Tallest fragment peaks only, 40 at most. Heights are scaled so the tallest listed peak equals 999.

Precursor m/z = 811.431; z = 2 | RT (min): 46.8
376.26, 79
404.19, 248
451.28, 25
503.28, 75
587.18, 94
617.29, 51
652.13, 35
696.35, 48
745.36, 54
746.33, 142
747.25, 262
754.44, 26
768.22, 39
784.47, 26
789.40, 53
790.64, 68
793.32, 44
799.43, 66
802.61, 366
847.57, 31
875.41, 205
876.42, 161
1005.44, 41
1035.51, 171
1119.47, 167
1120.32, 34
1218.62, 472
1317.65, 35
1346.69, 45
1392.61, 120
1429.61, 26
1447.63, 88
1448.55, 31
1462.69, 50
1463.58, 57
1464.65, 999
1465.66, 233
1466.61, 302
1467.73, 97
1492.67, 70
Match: (tmtpro)-VVNEEC(cam)PTITR 0.99
Elemental formula: C62[13C]7H117N17[15N]2O23S | Theoretical neutral mass: 1620.8466 Da | Share of listed intensity explained: 50% | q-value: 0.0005 | Observed mass: 1620.847 Da | Order not fixed by the main ion series: P7-I9
Explained peaks:
376.26, 79 [a1]
404.19, 248 [b1]
451.28, 25 [?]
503.28, 75 [b2]
587.18, 94 [y5]
617.29, 51 [b3]
652.13, 35 [?]
696.35, 48 [?]
745.36, 54 [?]
746.33, 142 [b4]
747.25, 262 [y6]
754.44, 26 [?]
768.22, 39 [?]
784.47, 26 [?]
789.40, 53 [?]
790.64, 68 [?]
793.32, 44 [?]
799.43, 66 [?]
802.61, 366 [precursor-H2O^2+]
847.57, 31 [?]
875.41, 205 [b5]
876.42, 161 [?]
1005.44, 41 [y8]
1035.51, 171 [b6]
1119.47, 167 [y9]
1120.32, 34 [y9 M+1]
1218.62, 472 [y10]
1317.65, 35 [?]
1346.69, 45 [b9]
1392.61, 120 [?]
1429.61, 26 [b10-H2O]
1447.63, 88 [b10]
1448.55, 31 [b10 M+1]
1462.69, 50 [?]
1463.58, 57 [?]
1464.65, 999 [?]
1465.66, 233 [?]
1466.61, 302 [?]
1467.73, 97 [?]
1492.67, 70 [?]

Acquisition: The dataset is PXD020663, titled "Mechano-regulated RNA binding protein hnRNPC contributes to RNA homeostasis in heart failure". Sample source (organism): Homo sapiens. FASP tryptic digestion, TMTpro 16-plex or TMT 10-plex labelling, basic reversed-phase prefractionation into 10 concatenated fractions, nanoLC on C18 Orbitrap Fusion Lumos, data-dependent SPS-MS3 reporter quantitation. The proteins had been digested by trypsin. Instrument: Orbitrap Fusion Lumos (fragmentation by CID). Expect fragment mass errors of up to 0.5 m/z.